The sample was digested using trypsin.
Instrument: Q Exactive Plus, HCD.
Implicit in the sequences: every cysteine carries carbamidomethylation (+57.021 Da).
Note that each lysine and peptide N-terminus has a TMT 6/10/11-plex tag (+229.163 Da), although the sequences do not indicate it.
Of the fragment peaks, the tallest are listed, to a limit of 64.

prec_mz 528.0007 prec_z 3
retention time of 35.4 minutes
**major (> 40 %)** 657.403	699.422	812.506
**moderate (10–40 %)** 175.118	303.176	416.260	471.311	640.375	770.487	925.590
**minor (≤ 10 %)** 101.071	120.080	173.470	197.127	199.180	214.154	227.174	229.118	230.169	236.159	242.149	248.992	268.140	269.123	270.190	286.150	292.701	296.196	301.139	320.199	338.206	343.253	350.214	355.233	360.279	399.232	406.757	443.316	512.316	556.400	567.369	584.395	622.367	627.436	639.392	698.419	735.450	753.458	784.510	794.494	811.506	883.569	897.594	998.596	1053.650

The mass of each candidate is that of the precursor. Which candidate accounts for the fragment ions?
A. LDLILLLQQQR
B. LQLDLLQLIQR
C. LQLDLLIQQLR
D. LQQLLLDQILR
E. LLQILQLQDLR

Result: B, LQLDLLQLIQR. In terms of matched b and y ions, the counts are 3 for A, 14 for B, 12 for C, 4 for D and 4 for E.

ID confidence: high
Annotation: 101.071 is Q immonium | 175.118 is y1+ | 199.180 is int(LL-CO) | 214.154 is int(QL-CO) | 227.174 is int(LL) | 229.118 is int(LD) | 230.169 is whole tag | 242.149 is int(QL) | 286.150 is y2-NH3+ | 303.176 is y2+ | 343.253 is b1+ | 355.233 is int(LLQ) | 399.232 is y3-NH3+ | 416.260 is y3+ | 443.316 is a2+ | 471.311 is b2+ | 512.316 is y4-NH3+ | 556.400 is a3+ | 567.369 is b3-NH3+ | 584.395 is b3+ | 640.375 is y5-NH3+ | 657.403 is y5+ | 699.422 is b4+ | 753.458 is y6-NH3+ | 770.487 is y6+ | 784.510 is a5+ | 794.494 is b5-H2O+ | 812.506 is b5+ | 883.569 is y7+ | 897.594 is a6+ | 925.590 is b6+ | 998.596 is y8+ | 1053.650 is b7+